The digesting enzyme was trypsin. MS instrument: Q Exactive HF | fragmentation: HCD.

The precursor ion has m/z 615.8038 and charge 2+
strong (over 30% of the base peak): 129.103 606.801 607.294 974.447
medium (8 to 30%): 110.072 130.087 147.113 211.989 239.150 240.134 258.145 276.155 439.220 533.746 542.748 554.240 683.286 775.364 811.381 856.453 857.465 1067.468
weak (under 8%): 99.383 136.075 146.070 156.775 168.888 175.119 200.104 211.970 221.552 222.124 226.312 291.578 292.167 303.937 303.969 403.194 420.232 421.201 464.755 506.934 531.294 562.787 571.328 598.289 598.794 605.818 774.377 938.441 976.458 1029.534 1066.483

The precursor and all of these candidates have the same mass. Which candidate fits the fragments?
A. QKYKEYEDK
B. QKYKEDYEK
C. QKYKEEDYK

B, which is QKYKEDYEK.

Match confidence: 99%
Assignments: 607.294 is parent-NH3²⁺ | 129.103 is y1-H2O | 606.801 is parent-H2O²⁺ | 974.447 is y7 | 439.220 is y3 | 240.134 is b2-NH3 | 147.113 is y1 | 239.150 is b2-H2O | 811.381 is y6 | 130.087 is y1-NH3 | 1067.468 is b8-NH3 | 775.364 is b6-NH3 | 683.286 is y5 | 533.746 is b8-H2O²⁺ | 554.240 is y4 | 258.145 is y2-H2O | 276.155 is y2 | 542.748 is b8²⁺ | 531.294 is b4-NH3 | 292.167 is KY internal | 403.194 is b3-NH3 | 774.377 is b6-H2O | 938.441 is b7-NH3 | 421.201 is y3-H2O | 1066.483 is b8-H2O | 136.075 is Imm-Y | 420.232 is b3